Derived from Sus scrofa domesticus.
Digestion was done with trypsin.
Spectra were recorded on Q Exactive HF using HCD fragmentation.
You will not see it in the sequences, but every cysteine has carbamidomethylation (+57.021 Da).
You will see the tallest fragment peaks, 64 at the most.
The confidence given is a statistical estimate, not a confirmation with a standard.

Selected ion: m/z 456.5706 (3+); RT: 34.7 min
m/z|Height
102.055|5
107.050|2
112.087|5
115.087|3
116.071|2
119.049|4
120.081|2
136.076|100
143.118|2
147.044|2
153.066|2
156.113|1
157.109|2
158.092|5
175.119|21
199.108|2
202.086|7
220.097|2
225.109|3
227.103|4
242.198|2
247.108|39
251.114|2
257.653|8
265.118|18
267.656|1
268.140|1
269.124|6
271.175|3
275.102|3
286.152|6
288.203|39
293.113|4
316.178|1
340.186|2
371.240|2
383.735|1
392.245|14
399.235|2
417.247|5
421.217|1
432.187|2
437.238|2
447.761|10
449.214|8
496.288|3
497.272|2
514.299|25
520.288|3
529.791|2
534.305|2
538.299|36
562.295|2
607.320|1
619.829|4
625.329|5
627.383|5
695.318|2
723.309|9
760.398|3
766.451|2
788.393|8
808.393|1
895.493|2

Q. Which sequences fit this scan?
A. EYYERLPELR, probability 0.99

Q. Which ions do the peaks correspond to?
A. y1+ 175.12 | y2+ 288.20 | y3+ 417.25 | y4+ 514.30 | y4++ 257.65 | y5+ 627.38 | y6++ 392.25 | y8++ 538.30 | y9++ 619.83 | b2+ 293.11 | y1-H2O+ 157.11 | y1-NH3+ 158.09 | y2-NH3+ 271.18 | y3-H2O+ 399.24 | y4-H2O+ 496.29 | y4-NH3+ 497.27 | y6-NH3+ 766.45 | y6-NH3++ 383.74 | y7-NH3+ 895.49 | y7-H2O++ 447.76 | y8-NH3++ 529.79 | b2-H2O+ 275.10 | b5-H2O+ 723.31 | a1+ 102.06 | a2+ 265.12 | internal PE-CO 199.11 | internal PE 227.10 | internal ER-H2O 268.14 | internal ER 286.15 | internal LPE 340.19 | internal YER 449.21 | internal YERL 562.30 | Imm-R-NH3 112.09 | Imm-Y 136.08

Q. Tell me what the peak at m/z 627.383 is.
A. m/z 627.383 is identified as y5+, representing the last 5 residues (LPELR), charge 1+.